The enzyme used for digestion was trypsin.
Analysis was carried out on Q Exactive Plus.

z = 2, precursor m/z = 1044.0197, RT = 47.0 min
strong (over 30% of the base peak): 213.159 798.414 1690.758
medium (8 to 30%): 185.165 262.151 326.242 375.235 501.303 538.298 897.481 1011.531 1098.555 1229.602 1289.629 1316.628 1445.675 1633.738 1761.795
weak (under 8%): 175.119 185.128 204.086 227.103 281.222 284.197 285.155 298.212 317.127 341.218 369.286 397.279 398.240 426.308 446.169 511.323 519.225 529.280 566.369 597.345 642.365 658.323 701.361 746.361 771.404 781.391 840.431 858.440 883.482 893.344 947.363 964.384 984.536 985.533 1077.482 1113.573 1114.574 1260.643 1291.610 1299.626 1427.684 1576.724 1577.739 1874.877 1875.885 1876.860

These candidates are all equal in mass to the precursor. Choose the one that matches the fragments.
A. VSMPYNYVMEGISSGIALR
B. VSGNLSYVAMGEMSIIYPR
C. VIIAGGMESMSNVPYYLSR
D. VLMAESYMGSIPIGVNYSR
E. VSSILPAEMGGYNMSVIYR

VIIAGGMESMSNVPYYLSR, choice C. b and y ions with a match: 1 for A, 1 for B, 25 for C, 4 for D and 1 for E.

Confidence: secure, 99%
Marked peaks: 798.414 (y6+) | 213.159 (b2+) | 1690.758 (y15+) | 1098.555 (y9+) | 1316.628 (y11+) | 1445.675 (y12+) | 185.165 (a2+) | 1761.795 (y16+) | 326.242 (b3+) | 1633.738 (y14+) | 1229.602 (y10+) | 375.235 (y3+) | 262.151 (y2+) | 1011.531 (y8+) | 538.298 (y4+) | 897.481 (y7+) | 1289.629 (b13+) | 1577.739 (y13+ isotope) | 175.119 (y1+) | 1576.724 (y13+) | 511.323 (b6+) | 771.404 (b8+) | 397.279 (b4+) | 701.361 (y5+) | 642.365 (b7+) | 781.391 (y6-NH3+) | 1874.877 (y17+) | 840.431 (b9-H2O+) | 317.127 (AGGM internal) | 858.440 (b9+) | 185.128 (IA internal) | 369.286 (a4+) | 298.212 (IIA internal)